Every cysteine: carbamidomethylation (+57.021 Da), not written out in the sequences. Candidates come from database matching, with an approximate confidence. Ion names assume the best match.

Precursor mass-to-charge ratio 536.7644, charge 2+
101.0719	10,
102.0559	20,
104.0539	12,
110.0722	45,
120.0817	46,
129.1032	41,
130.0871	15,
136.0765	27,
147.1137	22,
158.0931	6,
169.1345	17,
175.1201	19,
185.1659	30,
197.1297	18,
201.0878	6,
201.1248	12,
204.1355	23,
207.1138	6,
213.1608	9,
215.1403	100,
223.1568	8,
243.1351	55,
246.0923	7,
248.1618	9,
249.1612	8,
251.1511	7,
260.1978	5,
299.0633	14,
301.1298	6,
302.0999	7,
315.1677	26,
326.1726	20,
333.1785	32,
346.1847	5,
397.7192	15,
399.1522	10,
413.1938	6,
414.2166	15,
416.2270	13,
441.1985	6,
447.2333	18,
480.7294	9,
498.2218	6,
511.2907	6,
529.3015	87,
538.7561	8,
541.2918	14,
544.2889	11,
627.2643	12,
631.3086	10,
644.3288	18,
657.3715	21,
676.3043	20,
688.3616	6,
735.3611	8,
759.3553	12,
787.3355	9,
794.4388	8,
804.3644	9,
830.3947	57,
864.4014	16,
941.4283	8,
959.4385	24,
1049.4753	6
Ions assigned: {"147.1137": "y_1 +K", "204.1355": "y_2 +G", "333.1785": "y_3 +E", "529.3015": "y_5 +PV", "644.3288": "y_6 +D", "759.3553": "y_7 +D", "830.3947": "y_8 +A", "959.4385": "y_9 +E", "243.1351": "b_2 +IE", "129.1032": "y_1-H2O", "130.0871": "y_1-NH3", "315.1677": "y_3-H2O", "511.2907": "y_5-H2O", "941.4283": "y_9-H2O", "215.1403": "a_2", "169.1345": "int(PV-CO)", "197.1297": "int(PV)", "201.0878": "int(EA)", "302.0999": "int(ADD)", "326.1726": "int(PVE)", "399.1522": "int(ADDP)", "441.1985": "int(DPVE)", "102.0559": "immonium E"}
ID: IEADDPVEGK (0.99)
PTMs: none | Chemical formula: C45H73N11O19 | Calculated monoisotopic mass: 1071.5084 Da | Matched intensity: 54%

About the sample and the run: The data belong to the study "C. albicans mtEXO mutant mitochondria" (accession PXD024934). organism=Candida albicans. Recorded for this sample: material: isolated mitochondria; extract: FASP trypsin digest. The peptides result from digestion with trypsin. Instrument and fragmentation method: LTQ Orbitrap Elite, HCD.